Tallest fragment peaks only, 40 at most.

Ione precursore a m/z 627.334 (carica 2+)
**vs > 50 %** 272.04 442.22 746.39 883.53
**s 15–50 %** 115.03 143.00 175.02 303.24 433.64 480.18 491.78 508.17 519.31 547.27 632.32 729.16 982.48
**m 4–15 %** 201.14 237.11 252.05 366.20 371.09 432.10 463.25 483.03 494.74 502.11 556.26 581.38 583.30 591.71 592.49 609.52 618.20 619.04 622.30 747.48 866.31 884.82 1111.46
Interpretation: AAEVHNLSEKR (very high)
Calculated monoisotopic mass: 1252.6524 Da
Explained intensity: 83%
Cleavages seen: 10 of 10
Order taken from the database: none
Annotation: {"a2": 115.03, "b2": 143.00, "y1": 175.02, "b3": 272.04, "y2": 303.24, "b4": 371.09, "y3": 432.10, "y7(2+)": 442.22, "a5": 480.18, "y8(2+)": 491.78, "y4-17": 502.11, "b5": 508.17, "y4": 519.31, "y9-18(2+)": 547.27, "y9(2+)": 556.26, "y10(2+)": 591.71, "prec-18(2+)": 618.20, "prec-17(2+)": 619.04, "b6": 622.30, "y5": 632.32, "y6": 746.39, "y6 isotope": 747.48, "y7-17": 866.31, "y7": 883.53, "y8": 982.48, "y9": 1111.46}

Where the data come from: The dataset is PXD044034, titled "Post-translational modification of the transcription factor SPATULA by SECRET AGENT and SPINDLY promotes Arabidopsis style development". The sample material stems from Arabidopsis thaliana. Experimental condition: material: inflorescence. Protease for the digest: trypsin. The instrument in this experiment was Orbitrap Fusion; ions were fragmented by HCD. The fragment scans are low resolution (about ±0.5 m/z).